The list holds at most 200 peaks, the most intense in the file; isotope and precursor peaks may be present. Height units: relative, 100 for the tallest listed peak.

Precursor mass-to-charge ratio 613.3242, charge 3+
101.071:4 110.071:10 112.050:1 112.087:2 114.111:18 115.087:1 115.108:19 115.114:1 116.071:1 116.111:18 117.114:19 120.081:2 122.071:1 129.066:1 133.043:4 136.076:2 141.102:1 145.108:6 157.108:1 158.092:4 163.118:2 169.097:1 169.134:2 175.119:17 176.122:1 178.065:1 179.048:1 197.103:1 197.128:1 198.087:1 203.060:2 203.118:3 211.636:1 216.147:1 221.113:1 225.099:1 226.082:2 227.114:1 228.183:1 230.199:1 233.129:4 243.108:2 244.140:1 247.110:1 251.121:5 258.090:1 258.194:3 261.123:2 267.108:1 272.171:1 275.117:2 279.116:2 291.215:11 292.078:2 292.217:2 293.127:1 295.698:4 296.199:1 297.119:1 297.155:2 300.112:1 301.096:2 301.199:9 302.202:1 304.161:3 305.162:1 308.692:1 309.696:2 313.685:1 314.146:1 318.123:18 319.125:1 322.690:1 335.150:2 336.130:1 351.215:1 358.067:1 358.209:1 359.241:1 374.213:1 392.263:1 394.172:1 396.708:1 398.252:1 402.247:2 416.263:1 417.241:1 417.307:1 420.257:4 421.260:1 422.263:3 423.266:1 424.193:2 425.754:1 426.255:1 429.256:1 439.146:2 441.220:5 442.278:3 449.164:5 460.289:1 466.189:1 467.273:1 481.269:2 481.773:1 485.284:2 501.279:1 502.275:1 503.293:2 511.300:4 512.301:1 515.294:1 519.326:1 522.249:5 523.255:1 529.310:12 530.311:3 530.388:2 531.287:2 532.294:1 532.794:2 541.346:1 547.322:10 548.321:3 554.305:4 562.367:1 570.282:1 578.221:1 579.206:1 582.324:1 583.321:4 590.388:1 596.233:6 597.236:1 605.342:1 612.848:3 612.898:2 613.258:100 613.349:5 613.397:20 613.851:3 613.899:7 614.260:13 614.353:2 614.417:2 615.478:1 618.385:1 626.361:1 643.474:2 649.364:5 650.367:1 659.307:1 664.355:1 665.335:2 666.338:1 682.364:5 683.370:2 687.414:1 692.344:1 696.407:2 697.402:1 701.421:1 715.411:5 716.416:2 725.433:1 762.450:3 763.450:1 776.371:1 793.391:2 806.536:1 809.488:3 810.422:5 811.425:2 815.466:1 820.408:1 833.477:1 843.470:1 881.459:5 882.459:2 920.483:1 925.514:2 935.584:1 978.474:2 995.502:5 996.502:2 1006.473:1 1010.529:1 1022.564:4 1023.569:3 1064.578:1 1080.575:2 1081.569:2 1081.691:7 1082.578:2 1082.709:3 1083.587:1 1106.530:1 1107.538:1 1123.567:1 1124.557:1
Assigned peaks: 101.071 Q immonium; 110.071 H immonium; 112.087 R-NH3 immonium; 114.111 tag reporter; 115.108 tag reporter; 115.114 tag reporter; 116.111 tag reporter; 117.114 tag reporter; 145.108 cleaved tag; 157.108 y1-H2O; 158.092 y1-NH3; 175.119 y1; 176.122 y1 M+1; 221.113 y3(2+); 230.199 a1; 258.194 b1; 297.155 internal PAQ; 304.161 y2; 305.162 y2 M+1; 314.146 internal AQN; 359.241 b2; 396.708 y6-H2O(2+); 424.193 y3-NH3; 441.220 y3; 442.278 b3-H2O; 460.289 b3; 519.326 a4; 529.310 b4-H2O; 530.311 b4-H2O M+1; 547.322 b4; 548.321 b4 M+1; 554.305 y4; 626.361 b5-H2O; 664.355 y5-H2O; 665.335 y5-NH3; 666.338 y5-NH3 M+1; 682.364 y5; 683.370 y5 M+1; 687.414 a6; 715.411 b6; 716.416 b6 M+1; 793.391 y6-NH3; 810.422 y6; 811.425 y6 M+1; 843.470 b7; 881.459 y7; 882.459 y7 M+1; 978.474 y8-NH3; 995.502 y8; 996.502 y8 M+1; 1106.530 y9-NH3; 1107.538 y9-NH3 M+1; 1123.567 y9
Assignment: (itraq4)-LTTSPAQNAQQLHER (confidence 0.99)
Molecular formula: C74[13C]3H128N25[15N]O26; Theoretical neutral mass: 1836.9564 Da; Mass error: -3.1 ppm; Matched intensity: 35%; Protein's organism: Mus musculus; Precursor neutral mass: 1836.951 Da

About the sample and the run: Sample: Mus musculus. Sample details: material: sperm; itraq mix: Cmtm4 knockout and wild type. Proteins were subjected to digestion with trypsin. Spectra were acquired on Q Exactive.